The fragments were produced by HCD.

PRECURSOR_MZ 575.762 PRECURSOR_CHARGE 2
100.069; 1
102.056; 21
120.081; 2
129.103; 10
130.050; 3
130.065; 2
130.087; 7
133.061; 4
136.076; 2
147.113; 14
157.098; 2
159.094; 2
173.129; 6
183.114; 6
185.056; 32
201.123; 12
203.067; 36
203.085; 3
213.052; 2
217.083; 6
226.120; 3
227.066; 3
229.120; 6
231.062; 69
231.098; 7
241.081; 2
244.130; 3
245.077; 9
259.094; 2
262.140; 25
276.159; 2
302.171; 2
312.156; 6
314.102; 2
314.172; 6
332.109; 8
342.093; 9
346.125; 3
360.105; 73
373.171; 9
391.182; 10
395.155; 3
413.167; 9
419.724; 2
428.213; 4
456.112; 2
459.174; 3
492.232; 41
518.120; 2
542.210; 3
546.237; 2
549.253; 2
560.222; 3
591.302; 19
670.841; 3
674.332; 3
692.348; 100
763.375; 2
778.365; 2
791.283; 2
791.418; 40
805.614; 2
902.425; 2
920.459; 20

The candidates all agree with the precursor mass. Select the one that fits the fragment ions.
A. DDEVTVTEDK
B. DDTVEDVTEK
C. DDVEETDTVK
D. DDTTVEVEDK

Option A, DDEVTVTEDK. Looking at matched b and y ions, we get 12 for A, 7 for B, 5 for C and 6 for D.

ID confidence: very strong
Peak assignments:
| m/z | ion |
|---|---|
| 147.113 | y1 +K |
| 262.140 | y2 +D |
| 391.182 | y3 +E |
| 492.232 | y4 +T |
| 591.302 | y5 +V |
| 692.348 | y6 +T |
| 791.418 | y7 +V |
| 920.459 | y8 +E |
| 231.062 | b2 +DD |
| 360.105 | b3 +E |
| 459.174 | b4 +V |
| 560.222 | b5 +T |
| 129.103 | y1-H2O |
| 130.087 | y1-NH3 |
| 244.130 | y2-H2O |
| 373.171 | y3-H2O |
| 674.332 | y6-H2O |
| 213.052 | b2-H2O |
| 342.093 | b3-H2O |
| 542.210 | b5-H2O |
| 203.067 | a2 |
| 332.109 | a3 |
| 173.129 | internal VT-CO |
| 183.114 | internal VT-H2O |
| 201.123 | internal VT |
| 217.083 | internal DE-CO |
| 227.066 | internal DE-H2O |
| 229.120 | internal EV |
| 231.098 | internal TE |
| 245.077 | internal DE |
| 302.171 | internal TVT |
| 346.125 | internal TED |
| 102.056 | imm. E |